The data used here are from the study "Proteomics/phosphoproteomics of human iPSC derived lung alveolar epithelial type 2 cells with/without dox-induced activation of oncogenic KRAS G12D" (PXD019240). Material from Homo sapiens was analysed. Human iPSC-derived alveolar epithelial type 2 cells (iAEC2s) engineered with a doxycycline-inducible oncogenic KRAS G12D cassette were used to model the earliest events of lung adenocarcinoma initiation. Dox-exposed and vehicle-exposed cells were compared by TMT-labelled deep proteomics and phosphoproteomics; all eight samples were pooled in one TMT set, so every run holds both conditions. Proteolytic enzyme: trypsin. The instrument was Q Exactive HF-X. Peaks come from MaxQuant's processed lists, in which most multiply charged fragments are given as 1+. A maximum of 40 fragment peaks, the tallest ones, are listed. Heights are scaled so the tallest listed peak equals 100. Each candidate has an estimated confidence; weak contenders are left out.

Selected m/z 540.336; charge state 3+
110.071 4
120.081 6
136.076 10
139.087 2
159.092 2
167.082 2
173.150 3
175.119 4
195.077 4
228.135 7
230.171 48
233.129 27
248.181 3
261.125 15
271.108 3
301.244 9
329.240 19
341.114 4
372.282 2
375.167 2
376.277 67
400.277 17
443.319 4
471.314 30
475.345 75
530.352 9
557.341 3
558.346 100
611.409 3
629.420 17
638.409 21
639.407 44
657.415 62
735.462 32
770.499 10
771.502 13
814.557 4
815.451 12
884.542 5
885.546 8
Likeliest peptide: (tmt)-VAASVLNPYVK(tmt) [confident, 99%]
Modifications: a TMT 6/10/11-plex tag on the N-terminus and a TMT 6/10/11-plex tag on K11; Formula: C70[13C]8H129N15[15N]2O19; Monoisotopic mass: 1617.9860 Da; Matched intensity: 89%; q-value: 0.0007; Protein match: ATP synthase peripheral stalk subunit OSCP, mitochondrial (ATP5PO, P48047); Protein positions: 74-84; Organism: Homo sapiens; Neutral mass: 1617.986 Da; Order not fixed by the main ion series: none
Fragment assignments: [(376.277, "y1"), (475.345, "y2"), (638.409, "y3"), (735.462, "y4"), (329.240, "b1"), (400.277, "b2"), (471.314, "b3"), (558.346, "b4"), (657.415, "b5"), (770.499, "b6"), (884.542, "b7"), (639.407, "b5-H2O"), (301.244, "a1"), (372.282, "a2"), (443.319, "a3"), (530.352, "a4"), (629.420, "a5"), (228.135, "internal LN"), (233.129, "internal PY-CO"), (261.125, "internal PY"), (375.167, "internal NPY"), (136.076, "imm. Y"), (230.171, "tag ion")]